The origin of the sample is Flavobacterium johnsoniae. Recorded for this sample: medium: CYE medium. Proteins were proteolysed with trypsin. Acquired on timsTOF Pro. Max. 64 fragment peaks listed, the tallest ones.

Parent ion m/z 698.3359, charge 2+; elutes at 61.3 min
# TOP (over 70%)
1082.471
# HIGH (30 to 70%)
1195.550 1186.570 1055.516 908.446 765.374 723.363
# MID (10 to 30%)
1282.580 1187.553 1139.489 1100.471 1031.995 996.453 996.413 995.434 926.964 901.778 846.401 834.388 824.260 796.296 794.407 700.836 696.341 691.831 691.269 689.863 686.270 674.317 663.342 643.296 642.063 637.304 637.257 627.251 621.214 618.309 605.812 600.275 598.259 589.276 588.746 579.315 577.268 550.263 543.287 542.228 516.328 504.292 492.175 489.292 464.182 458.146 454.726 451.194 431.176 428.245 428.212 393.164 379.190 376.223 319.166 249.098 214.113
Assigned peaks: {"y5": 579.315, "y7": 765.374, "y9": 995.434, "y10": 1082.471, "y11": 1195.550, "y12": 1282.580, "y11-H2O++": 589.276, "internal-ISDD": 431.176}
Assignment: LSISDDGEGFDIK
How sure: 0.99
PTMs: none
Chemical formula: C60H94N14O24
Precursor mass error: +0.5 ppm
Bonds covered: 6 of 12
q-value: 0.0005